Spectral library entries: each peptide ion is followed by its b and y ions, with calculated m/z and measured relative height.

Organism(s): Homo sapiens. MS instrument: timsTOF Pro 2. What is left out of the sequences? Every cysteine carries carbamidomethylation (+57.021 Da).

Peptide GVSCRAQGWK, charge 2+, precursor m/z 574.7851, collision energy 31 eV
[
816.3781 (1.00) b(8)
589.3093 (0.94) y(5)
631.2980 (0.88) b(6)
759.3566 (0.88) b(7)
560.2609 (0.83) b(5)
1002.4574 (0.80) b(9)
390.2136 (0.79) y(3)
905.4410 (0.66) y(7)
992.4731 (0.36) y(8)
745.4104 (0.32) y(6)
]

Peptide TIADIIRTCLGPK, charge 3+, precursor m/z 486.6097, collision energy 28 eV
[
622.3450 (1.00) y(11)(2+)
678.8870 (0.14) y(12)(2+)
529.3130 (0.11) y(9)(2+)
472.7709 (0.10) y(8)(2+)
414.2711 (0.09) y(4)
586.8264 (0.09) y(10)(2+)
301.1870 (0.07) y(3)
831.4506 (0.07) y(7)
675.3494 (0.07) y(6)
1243.6827 (0.06) y(11)
1057.6187 (0.06) y(9)
1172.6456 (0.06) y(10)
401.2031 (0.06) b(4)
574.3018 (0.05) y(5)
416.2289 (0.04) y(7)(2+)
884.5200 (0.04) b(8)
244.1656 (0.03) y(2)
944.5346 (0.03) y(8)
]

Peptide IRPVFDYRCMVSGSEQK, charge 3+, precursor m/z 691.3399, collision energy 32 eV
[
672.8054 (1.00) y(11)(2+)
719.3601 (0.55) b(11)(2+)
275.1714 (0.54) y(2)
270.1924 (0.52) b(2)
834.9029 (0.52) b(14)(2+)
762.8762 (0.49) b(12)(2+)
404.2140 (0.46) y(3)
963.4535 (0.45) b(16)(2+)
548.2675 (0.42) y(5)
728.4090 (0.42) b(6)
899.4242 (0.39) b(15)(2+)
865.4084 (0.32) y(8)
635.2995 (0.28) y(6)
791.3869 (0.23) b(13)(2+)
]

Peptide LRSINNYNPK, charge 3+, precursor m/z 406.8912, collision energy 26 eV
[
357.2245 (1.00) b(3)
244.1656 (0.77) y(2)
521.2719 (0.63) y(4)
698.3944 (0.56) b(6)
584.3514 (0.51) b(5)
475.2405 (0.44) y(8)(2+)
635.3148 (0.40) y(5)
]

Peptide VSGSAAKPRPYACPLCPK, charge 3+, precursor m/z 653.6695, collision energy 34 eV
[
404.1962 (1.00) y(3)
721.8641 (0.95) b(14)(2+)
743.8865 (0.92) y(12)(2+)
930.4664 (0.90) y(17)(2+)
858.4214 (0.88) b(16)(2+)
679.8391 (0.88) y(11)(2+)
814.9236 (0.78) y(14)(2+)
886.9504 (0.71) y(16)(2+)
854.4843 (0.67) b(9)
553.2621 (0.66) y(9)(2+)
778.4061 (0.57) b(15)(2+)
244.1656 (0.54) y(2)
858.4396 (0.53) y(15)(2+)
779.4051 (0.48) y(13)(2+)
614.3331 (0.43) y(5)
1105.5168 (0.36) y(9)
402.1983 (0.34) b(5)
]

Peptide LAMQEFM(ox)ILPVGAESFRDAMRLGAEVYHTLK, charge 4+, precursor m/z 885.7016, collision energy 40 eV
[
802.4167 (1.00) y(14)(2+)
980.4580 (0.65) b(8)
1093.5420 (0.56) b(9)
880.4672 (0.55) y(15)(2+)
260.1969 (0.52) y(2)
720.3385 (0.52) b(6)
573.2701 (0.50) b(5)
316.1689 (0.49) b(3)
1175.6023 (0.44) y(21)(2+)
444.2275 (0.36) b(4)
867.3739 (0.30) b(7)
1224.1287 (0.28) y(22)(2+)
498.3035 (0.25) y(4)
709.3846 (0.11) y(12)(2+)
]

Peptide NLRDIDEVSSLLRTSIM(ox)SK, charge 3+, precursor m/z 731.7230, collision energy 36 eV
[
906.9943 (1.00) b(16)(2+)
980.5120 (0.96) b(17)(2+)
576.3263 (0.92) y(10)(2+)
234.1448 (0.91) y(2)
733.8978 (0.89) y(13)(2+)
756.4125 (0.87) b(13)(2+)
850.4523 (0.81) b(15)(2+)
1024.0281 (0.76) b(18)(2+)
905.4667 (0.72) y(16)(2+)
619.8423 (0.68) y(11)(2+)
682.3440 (0.68) y(6)
381.1802 (0.65) y(3)
727.3734 (0.47) b(6)
856.4159 (0.43) b(7)
1064.6133 (0.39) y(9)
1042.5164 (0.35) b(9)
955.4843 (0.33) b(8)
]

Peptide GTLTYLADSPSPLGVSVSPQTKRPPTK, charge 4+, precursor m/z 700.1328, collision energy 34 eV
[
536.2715 (1.00) b(5)
1203.5892 (0.96) b(12)
1131.6262 (0.85) y(22)(2+)
649.3555 (0.84) b(6)
922.4517 (0.72) b(9)
373.2082 (0.70) b(4)
1373.6947 (0.66) b(14)
1075.0842 (0.58) y(21)(2+)
]

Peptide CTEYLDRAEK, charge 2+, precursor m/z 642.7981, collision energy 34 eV
[
618.3206 (1.00) y(5)
1009.4407 (0.63) b(8)
1023.5106 (0.63) y(8)
554.1915 (0.58) b(4)
782.3026 (0.48) b(6)
894.4680 (0.45) y(7)
731.4046 (0.44) y(6)
]

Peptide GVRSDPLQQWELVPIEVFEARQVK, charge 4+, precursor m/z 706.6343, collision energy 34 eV
[
491.2592 (1.00) b(9)(2+)
306.6586 (0.97) b(6)(2+)
828.9696 (0.85) y(14)(2+)
764.4483 (0.79) y(13)(2+)
658.3721 (0.73) y(11)(2+)
601.3780 (0.64) y(5)
922.0093 (0.60) y(15)(2+)
427.2299 (0.54) b(8)(2+)
981.5112 (0.54) b(9)
853.4526 (0.51) b(8)
1050.0679 (0.49) y(17)(2+)
725.3940 (0.43) b(7)
612.3100 (0.34) b(6)
1218.6841 (0.31) y(10)
515.2573 (0.23) b(5)
1315.7368 (0.06) y(11)
]

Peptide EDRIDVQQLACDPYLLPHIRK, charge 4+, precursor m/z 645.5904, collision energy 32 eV
[
741.8979 (1.00) y(12)(2+)
876.5778 (0.81) y(7)
553.3569 (0.80) y(4)
650.4097 (0.79) y(5)
568.8506 (0.75) y(9)(2+)
629.2889 (0.59) b(5)
763.4937 (0.55) y(6)
]

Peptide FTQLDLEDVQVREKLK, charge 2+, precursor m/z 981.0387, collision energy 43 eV
[
1061.5150 (1.00) b(9)
605.2930 (0.74) b(5)
718.3770 (0.61) b(6)
1114.6578 (0.60) y(9)
999.6309 (0.54) y(8)
1243.7004 (0.53) y(10)
673.4355 (0.48) y(5)
847.4196 (0.45) b(7)
772.5040 (0.40) y(6)
1584.8955 (0.40) y(13)
377.1819 (0.32) b(3)
1444.7430 (0.28) b(12)
1356.7845 (0.26) y(11)
1471.8115 (0.20) y(12)
]

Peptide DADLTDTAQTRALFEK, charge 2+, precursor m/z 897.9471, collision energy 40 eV
[
302.0983 (1.00) b(3)
631.2570 (0.92) b(6)
732.3046 (0.78) b(7)
423.2238 (0.67) y(3)
1164.6372 (0.63) y(10)
1032.4480 (0.56) b(10)
864.4938 (0.47) y(7)
1519.7388 (0.46) b(14)
763.4461 (0.35) y(6)
516.2300 (0.33) b(5)
415.1823 (0.23) b(4)
803.3417 (0.15) b(8)
1380.7118 (0.07) y(12)
]